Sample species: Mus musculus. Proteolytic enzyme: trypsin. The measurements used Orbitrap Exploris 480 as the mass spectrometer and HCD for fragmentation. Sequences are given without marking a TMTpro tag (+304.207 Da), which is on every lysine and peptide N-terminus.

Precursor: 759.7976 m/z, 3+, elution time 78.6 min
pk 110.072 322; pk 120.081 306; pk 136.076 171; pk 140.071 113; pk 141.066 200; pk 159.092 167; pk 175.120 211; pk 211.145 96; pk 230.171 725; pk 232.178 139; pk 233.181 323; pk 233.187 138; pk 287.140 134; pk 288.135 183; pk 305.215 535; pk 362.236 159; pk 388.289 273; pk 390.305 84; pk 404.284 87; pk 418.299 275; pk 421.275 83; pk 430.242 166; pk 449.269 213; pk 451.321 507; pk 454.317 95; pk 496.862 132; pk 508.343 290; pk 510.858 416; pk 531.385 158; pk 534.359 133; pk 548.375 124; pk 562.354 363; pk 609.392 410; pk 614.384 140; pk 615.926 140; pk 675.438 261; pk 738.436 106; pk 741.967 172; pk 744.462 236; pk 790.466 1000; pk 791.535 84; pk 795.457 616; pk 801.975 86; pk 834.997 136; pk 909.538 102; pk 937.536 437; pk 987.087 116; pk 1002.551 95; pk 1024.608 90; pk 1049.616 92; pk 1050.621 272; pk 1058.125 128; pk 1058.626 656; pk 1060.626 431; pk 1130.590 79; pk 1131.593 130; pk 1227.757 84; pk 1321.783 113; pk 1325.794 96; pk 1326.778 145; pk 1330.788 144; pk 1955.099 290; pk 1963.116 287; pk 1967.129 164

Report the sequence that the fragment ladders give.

Precursor (3+) at m/z 759.7976: neutral mass 2276.371 Da.

y series read C-terminus first; origin at water plus a proton (19.018):
y1 451.321: +432.303 = K(+304.21)
y2 508.343: +57.022 = G
y3 609.392: +101.049 = T
y4 738.436: +129.044 = E
y5 795.457: +57.021 = G
y6 1227.757: +432.300 = K(+304.21)
MH+ - last y ion: 1049.62 = a stretch of undetermined residues

Starting from a proton (1.007), the b series reads from the N-terminus:
b1 362.236: +361.229 = G with the terminal +304.21
b2 449.269: +87.033 = S
b3 562.354: +113.085 = L/I
b4 675.438: +113.084 = L/I
b5 790.466: +115.028 = D
b6 937.536: +147.070 = F
b7 1050.621: +113.085 = L/I

The spectrum matches GSLLDFLKGETGK, whose calculated mass is 2276.356 Da. Note that the steps do not separate L from I.

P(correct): 0.99
Labelled peaks:
* 451.321 = y1
* 508.343 = y2
* 609.392 = y3
* 738.436 = y4
* 795.457 = y5
* 1227.757 = y6
* 614.384 = y6^2
* 744.462 = y8^2
* 801.975 = y9^2
* 362.236 = b1
* 449.269 = b2
* 562.354 = b3
* 675.438 = b4
* 790.466 = b5
* 937.536 = b6
* 1050.621 = b7
* 741.967 = b8^2
* 834.997 = b10^2
* 421.275 = a2
* 534.359 = a3
* 909.538 = a6
* 120.081 = imm F
* 305.215 = whole tag